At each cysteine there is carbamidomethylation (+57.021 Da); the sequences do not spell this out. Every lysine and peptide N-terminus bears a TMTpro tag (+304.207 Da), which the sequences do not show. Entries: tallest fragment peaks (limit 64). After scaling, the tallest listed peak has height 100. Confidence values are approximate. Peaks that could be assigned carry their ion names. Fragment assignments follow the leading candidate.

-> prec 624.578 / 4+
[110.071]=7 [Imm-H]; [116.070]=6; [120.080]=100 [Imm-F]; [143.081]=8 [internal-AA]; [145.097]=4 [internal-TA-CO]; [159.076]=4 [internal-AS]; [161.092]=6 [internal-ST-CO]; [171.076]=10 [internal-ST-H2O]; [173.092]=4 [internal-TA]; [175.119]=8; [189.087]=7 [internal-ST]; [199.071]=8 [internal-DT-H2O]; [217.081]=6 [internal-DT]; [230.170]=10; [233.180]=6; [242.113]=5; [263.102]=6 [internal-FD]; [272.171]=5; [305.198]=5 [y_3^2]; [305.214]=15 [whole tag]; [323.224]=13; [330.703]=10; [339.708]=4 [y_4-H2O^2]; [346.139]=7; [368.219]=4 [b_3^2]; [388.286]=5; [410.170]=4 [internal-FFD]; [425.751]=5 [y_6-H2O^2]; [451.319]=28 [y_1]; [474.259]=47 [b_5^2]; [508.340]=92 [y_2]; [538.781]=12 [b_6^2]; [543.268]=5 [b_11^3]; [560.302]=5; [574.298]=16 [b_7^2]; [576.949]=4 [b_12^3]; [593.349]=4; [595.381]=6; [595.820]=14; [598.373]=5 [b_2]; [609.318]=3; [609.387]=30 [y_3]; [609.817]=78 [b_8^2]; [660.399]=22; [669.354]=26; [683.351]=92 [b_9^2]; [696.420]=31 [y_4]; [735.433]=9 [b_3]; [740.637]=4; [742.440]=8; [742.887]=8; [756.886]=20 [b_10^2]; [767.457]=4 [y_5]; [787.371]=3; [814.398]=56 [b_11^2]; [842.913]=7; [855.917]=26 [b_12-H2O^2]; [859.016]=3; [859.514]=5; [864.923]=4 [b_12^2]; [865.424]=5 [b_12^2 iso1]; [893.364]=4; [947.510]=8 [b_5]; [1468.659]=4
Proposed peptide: HRHPDEAAFFDTASTGK [0.99]
PTMs: only the fixed ones | Share of listed intensity explained: 79% | Bonds covered: 14 of 16 | Protein's organism: Homo sapiens | Neutral mass: 2494.283 Da

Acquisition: Organism(s): Homo sapiens. Digestion enzyme: trypsin. Fragment spectra were generated by HCD and measured on Orbitrap Exploris 480.